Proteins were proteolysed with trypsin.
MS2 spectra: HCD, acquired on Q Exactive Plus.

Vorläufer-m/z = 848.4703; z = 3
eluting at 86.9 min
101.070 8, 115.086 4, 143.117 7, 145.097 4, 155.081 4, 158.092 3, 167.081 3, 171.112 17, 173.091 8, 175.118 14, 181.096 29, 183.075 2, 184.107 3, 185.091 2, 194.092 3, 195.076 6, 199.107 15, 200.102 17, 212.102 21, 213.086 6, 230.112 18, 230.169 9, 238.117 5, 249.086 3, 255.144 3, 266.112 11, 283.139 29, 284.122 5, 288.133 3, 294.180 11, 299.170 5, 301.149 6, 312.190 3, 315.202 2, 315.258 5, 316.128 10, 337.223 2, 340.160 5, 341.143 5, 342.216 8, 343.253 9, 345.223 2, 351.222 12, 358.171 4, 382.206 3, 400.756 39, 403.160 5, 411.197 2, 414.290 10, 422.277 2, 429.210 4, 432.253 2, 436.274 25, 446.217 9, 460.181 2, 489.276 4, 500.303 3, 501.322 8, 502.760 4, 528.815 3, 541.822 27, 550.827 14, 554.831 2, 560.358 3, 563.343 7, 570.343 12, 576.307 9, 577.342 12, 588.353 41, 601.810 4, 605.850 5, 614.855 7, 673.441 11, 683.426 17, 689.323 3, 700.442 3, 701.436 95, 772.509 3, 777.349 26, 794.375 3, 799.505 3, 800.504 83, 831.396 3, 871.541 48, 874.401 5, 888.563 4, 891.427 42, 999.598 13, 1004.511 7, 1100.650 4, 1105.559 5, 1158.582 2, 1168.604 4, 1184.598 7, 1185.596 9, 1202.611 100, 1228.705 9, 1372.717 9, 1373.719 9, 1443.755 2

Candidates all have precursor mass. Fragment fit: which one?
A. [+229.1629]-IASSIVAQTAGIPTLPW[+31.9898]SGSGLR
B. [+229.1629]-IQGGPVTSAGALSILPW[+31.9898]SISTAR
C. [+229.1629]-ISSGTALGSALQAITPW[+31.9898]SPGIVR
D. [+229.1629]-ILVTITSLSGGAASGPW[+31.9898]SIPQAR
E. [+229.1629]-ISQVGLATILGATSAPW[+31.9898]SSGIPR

A

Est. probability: 90%
Interpreted peaks: 1202.611 -> y11 | 701.436 -> b5 | 800.504 -> b6 | 871.541 -> b7 | 891.427 -> y8 | 588.353 -> b4 | 181.096 -> int(PT-H2O) | 283.139 -> int(AQT-H2O) | 777.349 -> y7-NH3 | 212.102 -> int(QT-H2O) | 230.112 -> int(QT) | 683.426 -> b5-H2O | 171.112 -> int(VA) | 200.102 -> int(AQ) | 199.107 -> int(PT) | 175.118 -> y1 | 999.598 -> b8 | 570.343 -> b4-H2O | 673.441 -> a5 | 294.180 -> int(IPT-H2O) | 414.290 -> b2 | 316.128 -> int(PW[+31.9898]) | 343.253 -> b1 | 1228.705 -> b11 | 446.217 -> y8++ | 1373.719 -> y13 isotope | 1372.717 -> y13 | 576.307 -> y6 | 230.169 -> cleaved tag | 1185.596 -> y11-H2O isotope | 501.322 -> b3 | 173.091 -> int(TA) | 101.070 -> imm Q | 143.117 -> int(VA-CO) | 1004.511 -> y9 | 1184.598 -> y11-H2O | 301.149 -> int(AQT) | 1105.559 -> y10 | 315.258 -> a1 | 874.401 -> y8-NH3 | 403.160 -> int(PW[+31.9898]S) | 299.170 -> int(VAQ) | 601.810 -> y11++ | 145.097 -> int(TA-CO) | 489.276 -> y5 | 502.760 -> y9++ | 358.171 -> int(QTAG) | 1100.650 -> b9 | 155.081 -> int(TA-H2O) | 429.210 -> int(LPW[+31.9898]) | 158.092 -> y1-NH3 | 794.375 -> y7 | 312.190 -> int(IPT) | 560.358 -> a4 | 772.509 -> a6 | 288.133 -> int(PW[+31.9898]-CO) | 1443.755 -> y14 | 345.223 -> y3 | 432.253 -> y4 | 460.181 -> int(PW[+31.9898]SG)